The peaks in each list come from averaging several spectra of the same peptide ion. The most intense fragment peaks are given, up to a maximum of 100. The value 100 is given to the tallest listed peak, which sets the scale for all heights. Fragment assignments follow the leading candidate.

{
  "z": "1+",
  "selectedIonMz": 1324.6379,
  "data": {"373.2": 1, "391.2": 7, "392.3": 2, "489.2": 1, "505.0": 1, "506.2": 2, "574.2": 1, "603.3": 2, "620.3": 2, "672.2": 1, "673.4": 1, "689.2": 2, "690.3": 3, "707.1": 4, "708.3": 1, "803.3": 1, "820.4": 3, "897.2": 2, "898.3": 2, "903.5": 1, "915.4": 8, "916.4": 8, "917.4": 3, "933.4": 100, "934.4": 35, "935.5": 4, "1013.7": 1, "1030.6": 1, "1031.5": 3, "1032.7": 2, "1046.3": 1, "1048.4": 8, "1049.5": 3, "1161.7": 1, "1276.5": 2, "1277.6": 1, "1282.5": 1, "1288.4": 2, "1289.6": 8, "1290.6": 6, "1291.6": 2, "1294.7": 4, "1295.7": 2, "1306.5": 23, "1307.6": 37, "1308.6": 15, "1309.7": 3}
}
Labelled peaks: 391.2 -> y3, 392.3 -> y3 13C, 820.4 -> y7, 916.4 -> b8-H2O, 917.4 -> b8-H2O 13C, 933.4 -> y8, 1048.4 -> y9, 1049.5 -> y9 13C, 1306.5 -> prec-H2O, 1307.6 -> prec-NH3
Top hit: YLDLISNDESR (0.99)
Modifications: none
Monoisotopic mass: 1323.6307 Da
Intensity explained: 60%
Protein match: Lysine--tRNA ligase (lysS, P0A8N3)
Protein positions: 171-181

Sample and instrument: Biological source: Escherichia coli. Precursor fragmentation: CID. Expect fragment mass errors of up to 0.5 m/z.